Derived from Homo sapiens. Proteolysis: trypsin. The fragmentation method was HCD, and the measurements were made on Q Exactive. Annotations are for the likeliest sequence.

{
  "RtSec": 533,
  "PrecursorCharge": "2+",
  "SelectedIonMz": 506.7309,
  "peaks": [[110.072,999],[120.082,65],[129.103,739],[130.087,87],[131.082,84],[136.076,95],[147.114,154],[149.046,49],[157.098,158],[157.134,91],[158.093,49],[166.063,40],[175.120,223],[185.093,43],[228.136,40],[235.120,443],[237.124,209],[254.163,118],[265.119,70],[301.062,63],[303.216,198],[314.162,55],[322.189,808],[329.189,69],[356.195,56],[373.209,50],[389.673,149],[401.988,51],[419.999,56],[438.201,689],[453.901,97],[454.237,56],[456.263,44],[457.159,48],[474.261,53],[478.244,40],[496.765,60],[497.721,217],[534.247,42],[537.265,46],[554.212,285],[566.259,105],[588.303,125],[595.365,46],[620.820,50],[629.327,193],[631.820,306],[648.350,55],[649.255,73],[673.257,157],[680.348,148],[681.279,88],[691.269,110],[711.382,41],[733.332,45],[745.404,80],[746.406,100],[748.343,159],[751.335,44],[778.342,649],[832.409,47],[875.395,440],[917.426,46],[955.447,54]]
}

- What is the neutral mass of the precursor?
  That works out to 1011.447 Da: (m/z − 1.00728) × 2.

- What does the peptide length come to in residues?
  The peptide has 8 residues.

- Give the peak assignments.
  175.120 y1+ +R
322.189 y2+ +F
566.259 y4+ +ED
778.342 y6+ +PD
389.673 y6++
875.395 y7+ +P
438.201 y7++
235.120 b2+ +HP
691.269 b6+
158.093 y1-NH3+
314.162 b3-H2O+
673.257 b6-H2O+
497.721 precursor-H2O++
457.159 int PDED
554.212 int PPDED
110.072 H immonium
120.082 F immonium

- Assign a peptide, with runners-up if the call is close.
  1. HPPDEDFR [very high]